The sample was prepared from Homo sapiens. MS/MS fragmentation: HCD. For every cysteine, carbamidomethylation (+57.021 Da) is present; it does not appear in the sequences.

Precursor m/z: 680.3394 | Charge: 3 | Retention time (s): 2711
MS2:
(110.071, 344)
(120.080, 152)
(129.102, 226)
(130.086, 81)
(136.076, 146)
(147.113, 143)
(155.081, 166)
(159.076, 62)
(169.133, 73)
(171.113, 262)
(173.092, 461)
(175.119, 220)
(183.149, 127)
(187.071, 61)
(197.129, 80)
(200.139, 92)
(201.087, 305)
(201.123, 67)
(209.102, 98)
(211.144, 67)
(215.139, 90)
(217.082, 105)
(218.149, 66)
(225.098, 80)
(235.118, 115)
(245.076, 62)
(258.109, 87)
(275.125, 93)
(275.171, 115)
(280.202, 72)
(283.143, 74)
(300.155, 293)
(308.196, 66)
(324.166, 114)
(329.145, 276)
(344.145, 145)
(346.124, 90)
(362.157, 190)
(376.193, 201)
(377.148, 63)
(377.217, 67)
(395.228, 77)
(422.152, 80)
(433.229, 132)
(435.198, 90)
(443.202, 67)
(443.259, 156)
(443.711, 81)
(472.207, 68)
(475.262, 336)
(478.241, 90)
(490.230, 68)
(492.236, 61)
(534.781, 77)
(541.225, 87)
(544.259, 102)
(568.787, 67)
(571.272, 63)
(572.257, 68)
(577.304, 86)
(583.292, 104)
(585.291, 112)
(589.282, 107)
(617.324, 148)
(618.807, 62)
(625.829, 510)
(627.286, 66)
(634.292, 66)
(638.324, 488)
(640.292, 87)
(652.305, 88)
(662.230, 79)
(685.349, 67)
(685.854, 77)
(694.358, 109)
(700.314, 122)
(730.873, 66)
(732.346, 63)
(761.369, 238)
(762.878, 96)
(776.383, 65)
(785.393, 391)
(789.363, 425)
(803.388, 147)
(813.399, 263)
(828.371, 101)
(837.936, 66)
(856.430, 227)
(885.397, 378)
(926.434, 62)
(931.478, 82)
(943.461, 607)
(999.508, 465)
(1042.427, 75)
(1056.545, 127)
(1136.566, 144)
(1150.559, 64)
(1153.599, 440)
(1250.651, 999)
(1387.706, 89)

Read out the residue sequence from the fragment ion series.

Precursor record: m/z 680.3394 | charge 3+ | neutral mass 2037.996 Da.

Here is the y series, read from the C-terminus and starting from water plus a proton (19.018):
y1 175.119: +156.101 = R
y3 376.193: +201.074 = a gap that may be N + S (this step gives no order)
y4 475.262: +99.069 = V
y5 638.324: +163.062 = Y
y6 785.393: +147.069 = F
y7 856.430: +71.037 = A
y8 943.461: +87.031 = S
y9 1056.545: +113.084 = L/I
y10 1153.599: +97.054 = P
y11 1250.651: +97.052 = P
y12 1387.706: +137.055 = H
From the last y ion up to MH+: 651.30 = a gap, left open

Here is the b series, read from the N-terminus and starting from a proton (1.007):
b2 201.087: +200.080 = a gap that may be A + E (this step gives no order)
b3 329.145: +128.058 = Q
b(n) 652.305: +323.160 = a gap, left open
b(n) 789.363: +137.058 = H

Reading, N- to C-terminus: <gap 200.080>Q<gap 323.160>HPPLSAFYV<gap 201.074>R (unresolved stretches are given as masses). L = Leu or Ile.

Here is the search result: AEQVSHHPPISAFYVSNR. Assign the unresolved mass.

200.080 = AE (calculated 200.080)
323.160 = VSH (calculated 323.159)
201.074 = SN (calculated 201.075)
Its calculated mass is 2038.002 Da, and the precursor gives 2037.996.

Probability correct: 0.99
Peak assignments:
Imm-H: 110.07
Imm-F: 120.08
Imm-Y: 136.08
SA internal: 159.08
a2+: 173.09
y1+: 175.12
PI-CO internal: 183.15
b2+: 201.09
IS internal: 201.12
PI internal: 211.14
SH internal: 225.10
HP internal: 235.12
EQ internal: 258.11
HH internal: 275.13
PPI internal: 308.20
VSH internal: 324.17
b3+: 329.15
SHH-H2O internal: 344.15
SHH internal: 362.16
y3+: 376.19
PPIS internal: 395.23
b8-NH3++: 435.20
b8++: 443.71
y4+: 475.26
b9++: 492.24
y10-NH3++: 568.79
y10++: 577.30
b11-H2O++: 583.29
b12-H2O++: 618.81
y11++: 625.83
b6-H2O+: 634.29
y5+: 638.32
b6+: 652.31
y12-H2O++: 685.35
y12-H2O++ M+1: 685.85
y12++: 694.36
a7+: 761.37
y6+: 785.39
b7+: 789.36
y7+: 856.43
y8-NH3+: 926.43
y8+: 943.46
y9+: 1056.55
y10-NH3+: 1136.57
y10+: 1153.60
y11+: 1250.65
y12+: 1387.71